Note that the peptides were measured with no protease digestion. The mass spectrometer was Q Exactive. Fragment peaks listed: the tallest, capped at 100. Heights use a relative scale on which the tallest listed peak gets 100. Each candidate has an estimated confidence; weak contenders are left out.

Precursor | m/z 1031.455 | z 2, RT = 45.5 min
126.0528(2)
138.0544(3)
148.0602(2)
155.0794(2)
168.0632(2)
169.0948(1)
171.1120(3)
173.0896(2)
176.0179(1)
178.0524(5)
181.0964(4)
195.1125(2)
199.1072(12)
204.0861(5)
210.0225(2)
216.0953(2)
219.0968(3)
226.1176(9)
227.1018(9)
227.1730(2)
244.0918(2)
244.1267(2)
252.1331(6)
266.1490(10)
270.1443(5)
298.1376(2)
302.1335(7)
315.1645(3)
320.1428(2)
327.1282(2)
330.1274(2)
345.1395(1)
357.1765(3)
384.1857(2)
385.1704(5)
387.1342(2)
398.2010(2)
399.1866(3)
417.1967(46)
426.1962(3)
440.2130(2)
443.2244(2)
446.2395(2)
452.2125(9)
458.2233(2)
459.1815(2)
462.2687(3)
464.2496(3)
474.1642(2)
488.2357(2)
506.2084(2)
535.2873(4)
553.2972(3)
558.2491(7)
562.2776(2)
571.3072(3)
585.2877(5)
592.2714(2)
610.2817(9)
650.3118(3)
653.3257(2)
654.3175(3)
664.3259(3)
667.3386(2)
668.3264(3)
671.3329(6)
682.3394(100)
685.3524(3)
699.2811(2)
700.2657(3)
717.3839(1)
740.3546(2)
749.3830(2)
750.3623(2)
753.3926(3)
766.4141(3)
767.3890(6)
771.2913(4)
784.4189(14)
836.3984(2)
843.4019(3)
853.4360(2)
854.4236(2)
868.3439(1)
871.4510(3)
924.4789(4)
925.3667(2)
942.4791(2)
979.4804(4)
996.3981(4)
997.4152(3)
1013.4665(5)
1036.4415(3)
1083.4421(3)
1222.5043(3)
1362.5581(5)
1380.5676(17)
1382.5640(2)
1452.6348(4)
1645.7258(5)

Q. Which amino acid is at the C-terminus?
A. E, glutamate.

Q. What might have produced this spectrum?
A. {"ASPEPQPEC(+57.02)SPEAPPAPTAE": "confident"}

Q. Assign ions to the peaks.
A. 148.06 y1 | 219.10 y2 | 320.14 y3 | 417.20 y4 | 488.24 y5 | 585.29 y6 | 682.34 y7 | 979.48 y10 | 1452.63 y14 | 385.17 b4 | 610.28 b6 | 996.40 b9 | 1083.44 b10 | 1380.57 b13 | 1645.73 b16 | 302.13 y3-H2O | 399.19 y4-H2O | 664.33 y7-H2O | 592.27 b6-H2O | 1362.56 b13-H2O | 357.18 a4 | 171.11 int(PT-CO) | 181.10 int(PT-H2O) | 195.11 int(PP) | 199.11 int(PT) | 226.12 int(PQ) | 227.10 int(PE) | 252.13 int(APT-H2O) | 266.15 int(APP) | 270.14 int(APT) | 298.14 int(PEA) | 387.13 int(PEC(+57.02)) | 452.21 int(PEPQ) | 464.25 int(PPAPT) | 474.16 int(PEC(+57.02)S) | 535.29 int(PPAPTA)

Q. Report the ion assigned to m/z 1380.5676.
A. At m/z 1380.5676 the ion is b13, which denotes the first 13 residues (ASPEPQPECSPEA), charge 1+.

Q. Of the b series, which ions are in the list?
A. b4, b6, b9, b10, b13 and b16.

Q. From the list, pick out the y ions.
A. y1, y2, y3, y4, y5, y6, y7, y10 and y14.

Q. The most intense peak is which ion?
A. That peak, m/z 682.3394, is y7: the last 7 residues (PPAPTAE), charge 1+.